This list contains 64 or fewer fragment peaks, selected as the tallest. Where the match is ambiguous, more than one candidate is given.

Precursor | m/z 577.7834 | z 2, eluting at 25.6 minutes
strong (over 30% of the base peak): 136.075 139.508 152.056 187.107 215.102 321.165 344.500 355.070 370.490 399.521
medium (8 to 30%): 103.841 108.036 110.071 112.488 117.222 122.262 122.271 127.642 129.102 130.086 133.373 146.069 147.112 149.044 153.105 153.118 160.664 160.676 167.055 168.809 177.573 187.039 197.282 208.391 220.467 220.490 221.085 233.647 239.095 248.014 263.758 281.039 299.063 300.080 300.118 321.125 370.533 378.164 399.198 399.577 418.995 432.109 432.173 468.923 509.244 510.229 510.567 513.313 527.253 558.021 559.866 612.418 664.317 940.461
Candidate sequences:
* DVYLHQHDK - 99%
Chemical formula: C51H75N15O16; Mass error: +0.5 ppm; Intensity explained: 31%; Source protein: CDP-diacylglycerol--serine O-phosphatidyltransferase PssA (pssA, P23830); Observed mass: 1153.552 Da; Peptide ends: one end was not made by the enzyme; Residues the ladder does not order: D1-V2, H7-D8
Annotation:
- 147.112: y1
- 399.198: y3
- 527.253: y4
- 664.317: y5
- 940.461: y7
- 215.102: b2
- 378.164: b3
- 129.102: y1-H2O
- 130.086: y1-NH3
- 509.244: y4-H2O
- 510.229: y4-NH3
- 187.107: a2
- 110.071: H immonium
- 136.075: Y immonium

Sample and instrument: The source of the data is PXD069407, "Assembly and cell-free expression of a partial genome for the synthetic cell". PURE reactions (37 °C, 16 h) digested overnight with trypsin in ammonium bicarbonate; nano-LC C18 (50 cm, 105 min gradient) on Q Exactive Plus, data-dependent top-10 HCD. Conditions of this sample: material: cell-free expression reaction (PURE system); time: 16 h at 37 °C; extract: tryptic digest. Enzymatic digestion was performed using trypsin.